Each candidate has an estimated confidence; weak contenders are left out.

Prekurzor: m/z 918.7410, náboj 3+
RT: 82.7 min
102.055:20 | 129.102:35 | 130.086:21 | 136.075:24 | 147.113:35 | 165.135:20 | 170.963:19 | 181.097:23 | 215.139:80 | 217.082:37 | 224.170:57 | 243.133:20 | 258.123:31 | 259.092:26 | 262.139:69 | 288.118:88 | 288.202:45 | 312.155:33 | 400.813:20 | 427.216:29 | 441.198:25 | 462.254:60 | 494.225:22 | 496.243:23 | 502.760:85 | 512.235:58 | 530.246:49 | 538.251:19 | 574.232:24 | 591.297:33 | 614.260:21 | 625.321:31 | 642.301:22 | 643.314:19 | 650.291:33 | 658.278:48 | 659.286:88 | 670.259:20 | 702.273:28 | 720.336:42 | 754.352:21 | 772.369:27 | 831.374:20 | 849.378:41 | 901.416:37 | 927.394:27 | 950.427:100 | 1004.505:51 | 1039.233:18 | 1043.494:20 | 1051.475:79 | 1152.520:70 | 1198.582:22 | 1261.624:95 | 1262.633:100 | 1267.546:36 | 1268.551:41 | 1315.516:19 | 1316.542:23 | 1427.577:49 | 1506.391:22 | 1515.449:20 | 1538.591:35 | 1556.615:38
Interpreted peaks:
- 147.113: y(1) +K
- 262.139: y(2) +D
- 462.254: y(4) +SI
- 591.297: y(5) +E
- 720.336: y(6) +E
- 849.378: y(7) +E
- 950.427: y(8) +T
- 1051.475: y(9) +T
- 1152.520: y(10) +T
- 1267.546: y(11) +D
- 1427.577: y(12) +C(cam)
- 1556.615: y(13) +E
- 927.394: y(16)++ +PTV
- 243.133: b(2) +EI
- 530.246: b(5) +SEA
- 772.369: b(7) +LE
- 901.416: b(8) +E
- 1198.582: b(11) +PTV
- 129.102: y(1)-H2O
- 130.086: y(1)-NH3
- 831.374: y(7)-H2O
- 312.155: b(3)-H2O
- 441.198: b(4)-H2O
- 512.235: b(5)-H2O
- 625.321: b(6)-H2O
- 754.352: b(7)-H2O
- 102.055: a(1)
- 215.139: a(2)
- 217.082: int SE
- 259.092: int EE
- 288.118: int SEA
- 427.216: int EPTV
- 702.273: int PTVEC(cam)D
- 1268.551: y(11) iso1
Top hit: EISEALEEPTVEC(cam)DTTTEEESIDK
Match confidence: 0.99
Modified residues: carbamidomethylation on C13
Monoisotopic mass: 2753.1961 Da
Precursor mass error: +1.9 ppm
Intensity explained: 57%
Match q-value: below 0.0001
Precursor neutral mass: 2753.201 Da
Residues the ladder does not order: E1-I2, S3-A5, L6-E7, P9-V11, S21-I22

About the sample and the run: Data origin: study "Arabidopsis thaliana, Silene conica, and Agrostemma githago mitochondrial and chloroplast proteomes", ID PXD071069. Sample conditions: organism: Arabidopsis thaliana; strain: Col-0; material: purified chloroplasts from rosette leaves; time: about 9 weeks after sowing; medium: potting mix, short day (10 h light); extract: PreOmics iST lysis, S-trap tryptic digest. The proteins had been digested by trypsin. For these measurements the instrument was Q Exactive HF and fragmentation was done by HCD.